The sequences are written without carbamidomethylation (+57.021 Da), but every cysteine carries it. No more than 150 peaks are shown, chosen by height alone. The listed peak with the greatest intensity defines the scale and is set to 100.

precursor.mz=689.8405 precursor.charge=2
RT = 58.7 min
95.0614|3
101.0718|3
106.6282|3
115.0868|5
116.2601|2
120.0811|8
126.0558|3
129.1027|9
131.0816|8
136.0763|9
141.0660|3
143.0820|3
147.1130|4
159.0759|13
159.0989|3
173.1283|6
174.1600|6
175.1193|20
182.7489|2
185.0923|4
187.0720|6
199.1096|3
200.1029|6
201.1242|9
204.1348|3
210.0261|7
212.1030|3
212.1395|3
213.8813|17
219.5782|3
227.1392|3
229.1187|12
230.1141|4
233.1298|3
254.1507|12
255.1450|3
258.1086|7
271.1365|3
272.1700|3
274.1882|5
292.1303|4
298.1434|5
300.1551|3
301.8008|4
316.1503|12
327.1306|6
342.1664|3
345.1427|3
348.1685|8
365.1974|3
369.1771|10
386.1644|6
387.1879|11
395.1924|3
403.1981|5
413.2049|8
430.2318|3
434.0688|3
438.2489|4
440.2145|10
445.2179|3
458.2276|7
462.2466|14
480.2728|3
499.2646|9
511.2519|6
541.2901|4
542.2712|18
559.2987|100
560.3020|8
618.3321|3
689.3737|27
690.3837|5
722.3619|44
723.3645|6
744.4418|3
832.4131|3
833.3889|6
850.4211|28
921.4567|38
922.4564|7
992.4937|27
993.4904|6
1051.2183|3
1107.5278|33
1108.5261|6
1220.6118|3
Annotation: y1 (175.1193), y2 (365.1974), y3 (462.2466), y4 (559.2987), y5 (722.3619), y6 (850.4211), y7 (921.4567), y8 (992.4937), y9 (1107.5278), y10 (1220.6118), b2 (159.0759), b4 (387.1879), b5 (458.2276), y2-NH3 (348.1685), y3-NH3 (445.2179), y4-H2O (541.2901), y4-NH3 (542.2712), y6-NH3 (833.3889), b2-H2O (141.0660), b3-H2O (254.1507), b4-H2O (369.1771), b5-H2O (440.2145), b6-H2O (511.2519), a2 (131.0816), a5 (430.2318), AA-CO internal (115.0868), AA internal (143.0820), SL-CO internal (173.1283), DA internal (187.0720), AQ internal (200.1029), SL internal (201.1242), LD internal (229.1187), DAA internal (258.1086), QY internal (292.1303), LDA internal (300.1551), SLD internal (316.1503), DAAQ internal (386.1644), immonium Q (101.0718), immonium Y (136.0763), y4 M+1 (560.3020), y5 M+1 (723.3645), y7 M+1 (922.4564), y8 M+1 (993.4904), y9 M+1 (1108.5261)
Match: ASLDAAQYPPW[+3.9949]R - 0.90
Formula: C62H91N17O19
Error: -0.9 ppm
Backbone bonds with an ion: 10 of 11
Protein's organism: Mus musculus
Order not fixed by the main ion series: A1-S2

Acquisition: The study's record names Bos taurus and Mus musculus. Experimental condition: material: retina serial section; section number: 2. Digestion protease: trypsin. Note that the data were acquired on Q Exactive HF with HCD fragmentation.